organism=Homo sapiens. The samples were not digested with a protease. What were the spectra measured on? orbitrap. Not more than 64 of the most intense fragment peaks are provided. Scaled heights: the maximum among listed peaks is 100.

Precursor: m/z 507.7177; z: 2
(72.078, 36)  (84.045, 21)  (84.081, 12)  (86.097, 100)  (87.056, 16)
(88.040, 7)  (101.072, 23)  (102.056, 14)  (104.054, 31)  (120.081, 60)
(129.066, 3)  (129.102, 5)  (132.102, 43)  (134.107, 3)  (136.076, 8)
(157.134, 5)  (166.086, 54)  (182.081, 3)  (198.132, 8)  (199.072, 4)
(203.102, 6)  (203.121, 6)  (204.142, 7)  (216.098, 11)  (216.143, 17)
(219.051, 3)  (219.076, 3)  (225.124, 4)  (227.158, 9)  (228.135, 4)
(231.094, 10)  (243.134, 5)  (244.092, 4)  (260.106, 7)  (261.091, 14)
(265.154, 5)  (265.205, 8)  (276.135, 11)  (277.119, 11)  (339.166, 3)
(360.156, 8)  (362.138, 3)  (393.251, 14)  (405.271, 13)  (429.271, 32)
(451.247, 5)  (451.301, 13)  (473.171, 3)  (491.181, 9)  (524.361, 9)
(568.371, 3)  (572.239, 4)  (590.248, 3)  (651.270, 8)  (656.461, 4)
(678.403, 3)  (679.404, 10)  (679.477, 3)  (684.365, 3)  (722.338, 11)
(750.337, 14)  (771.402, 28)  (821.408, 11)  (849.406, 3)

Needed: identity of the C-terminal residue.
That is phenylalanine (F).

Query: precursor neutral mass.
1013.421 Da, from (m/z − 1.00728) × 2.

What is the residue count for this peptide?
8 amino acid residues.

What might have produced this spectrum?
1. TEMEVMQF: 0.99

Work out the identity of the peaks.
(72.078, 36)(n/a)  (84.045, 21)(Imm-E-H2O)  (84.081, 12)(n/a)  (86.097, 100)(n/a)  (87.056, 16)(n/a)
(88.040, 7)(n/a)  (101.072, 23)(Imm-Q)  (102.056, 14)(Imm-E)  (104.054, 31)(Imm-M)  (120.081, 60)(Imm-F)
(129.066, 3)(n/a)  (129.102, 5)(n/a)  (132.102, 43)(n/a)  (134.107, 3)(n/a)  (136.076, 8)(n/a)
(157.134, 5)(n/a)  (166.086, 54)(y1)  (182.081, 3)(n/a)  (198.132, 8)(n/a)  (199.072, 4)(n/a)
(203.102, 6)(a2)  (203.121, 6)(n/a)  (204.142, 7)(n/a)  (216.098, 11)(n/a)  (216.143, 17)(n/a)
(219.051, 3)(n/a)  (219.076, 3)(n/a)  (225.124, 4)(n/a)  (227.158, 9)(n/a)  (228.135, 4)(n/a)
(231.094, 10)(n/a)  (243.134, 5)(n/a)  (244.092, 4)(n/a)  (260.106, 7)(n/a)  (261.091, 14)(n/a)
(265.154, 5)(n/a)  (265.205, 8)(n/a)  (276.135, 11)(y2-H2O)  (277.119, 11)(y2-NH3)  (339.166, 3)(n/a)
(360.156, 8)(internal-MEV)  (362.138, 3)(b3)  (393.251, 14)(n/a)  (405.271, 13)(n/a)  (429.271, 32)(n/a)
(451.247, 5)(n/a)  (451.301, 13)(n/a)  (473.171, 3)(b4-H2O)  (491.181, 9)(b4)  (524.361, 9)(n/a)
(568.371, 3)(n/a)  (572.239, 4)(b5-H2O)  (590.248, 3)(b5)  (651.270, 8)(n/a)  (656.461, 4)(n/a)
(678.403, 3)(n/a)  (679.404, 10)(n/a)  (679.477, 3)(n/a)  (684.365, 3)(n/a)  (722.338, 11)(n/a)
(750.337, 14)(n/a)  (771.402, 28)(n/a)  (821.408, 11)(n/a)  (849.406, 3)(n/a)

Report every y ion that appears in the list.
y1.

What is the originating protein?
Telomerase protein component 1 (TEP1, Q99973), residues 1005 to 1012.

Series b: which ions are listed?
b3, b4 and b5.